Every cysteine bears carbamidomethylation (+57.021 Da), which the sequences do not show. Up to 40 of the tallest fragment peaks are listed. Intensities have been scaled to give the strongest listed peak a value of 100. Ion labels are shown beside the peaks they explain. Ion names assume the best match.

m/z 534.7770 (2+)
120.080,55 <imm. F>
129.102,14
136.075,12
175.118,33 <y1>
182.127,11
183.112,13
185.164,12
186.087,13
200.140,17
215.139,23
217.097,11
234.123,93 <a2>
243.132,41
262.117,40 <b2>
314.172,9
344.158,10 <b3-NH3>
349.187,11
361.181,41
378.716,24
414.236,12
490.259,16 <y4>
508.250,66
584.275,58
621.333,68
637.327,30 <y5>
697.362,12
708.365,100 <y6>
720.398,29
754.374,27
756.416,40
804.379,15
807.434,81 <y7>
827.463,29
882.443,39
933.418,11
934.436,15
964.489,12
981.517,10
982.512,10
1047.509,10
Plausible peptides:
  NFVAFEVSR | confident
Chemical formula: C49H73N13O14
Calculated monoisotopic mass: 1067.5400 Da
Bonds covered: 5 of 8
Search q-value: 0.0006
Likely co-fragmented peptide: RPSENLGQVLFGER [z=3] - y3 361.181, y4 508.250, b5 584.275, y5 621.333, b6 697.362, y6 720.398, b8 882.443

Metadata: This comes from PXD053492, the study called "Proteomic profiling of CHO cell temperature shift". The sample under study is from Cricetulus griseus. Sample details: strain: CHO-K1 (monoclonal antibody producing); material: cells; medium: SFM-II; treatment: temperature shift to 31 °C. The peptides result from digestion with trypsin. Spectra were acquired by HCD fragmentation; the instrument was Orbitrap Eclipse.